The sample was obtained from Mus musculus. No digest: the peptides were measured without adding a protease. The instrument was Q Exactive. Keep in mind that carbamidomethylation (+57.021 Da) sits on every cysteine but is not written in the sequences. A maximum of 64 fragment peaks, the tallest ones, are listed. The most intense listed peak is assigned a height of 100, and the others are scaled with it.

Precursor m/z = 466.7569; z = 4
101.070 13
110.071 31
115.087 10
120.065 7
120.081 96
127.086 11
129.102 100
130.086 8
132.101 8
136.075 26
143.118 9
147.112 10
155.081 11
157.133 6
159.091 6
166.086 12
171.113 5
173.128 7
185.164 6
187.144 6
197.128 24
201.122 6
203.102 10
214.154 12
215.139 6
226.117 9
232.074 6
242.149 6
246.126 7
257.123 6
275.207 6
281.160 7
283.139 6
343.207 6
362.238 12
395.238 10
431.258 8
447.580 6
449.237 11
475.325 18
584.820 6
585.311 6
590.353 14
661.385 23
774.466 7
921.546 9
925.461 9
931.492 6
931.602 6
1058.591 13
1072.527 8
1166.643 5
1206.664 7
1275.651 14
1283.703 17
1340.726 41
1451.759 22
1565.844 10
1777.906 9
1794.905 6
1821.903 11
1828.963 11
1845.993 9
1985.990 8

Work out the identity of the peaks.
147.11 y1 +K, 275.21 y2 +K, 362.24 y3 +S, 475.33 y4 +L, 590.35 y5 +D, 661.39 y6 +A, 774.47 y7 +I, 921.55 y8 +F, 1058.59 y9 +H, 1283.70 y11 +PQ, 1340.73 y12 +G, 447.58 y12³⁺, 1565.84 y14 +PQ, 242.15 b2 +QL, 129.10 y1-H2O, 130.09 y1-NH3, 584.82 y10-H2O²⁺, 585.31 y10-NH3²⁺, 1451.76 y13-NH3, 281.16 b3-H2O, 925.46 b9-H2O, 1072.53 b10-H2O, 101.07 a1, 214.15 a2, 127.09 int. GP-CO, 143.12 int. LG-CO, 155.08 int. GP, 171.11 int. LG, 173.13 int. LS-CO, 201.12 int. LS, 226.12 int. PQ, 283.14 int. GPQ, 110.07 imm H, 120.08 imm F

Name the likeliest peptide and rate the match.
QLGPQGPQHFIADLSKK - confident, 99%

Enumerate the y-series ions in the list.
y1, y2, y3, y4, y5, y6, y7, y8, y9, y11, y12 and y14.

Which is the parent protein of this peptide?
Gastrin (Gast, P48757), residues 59 to 75.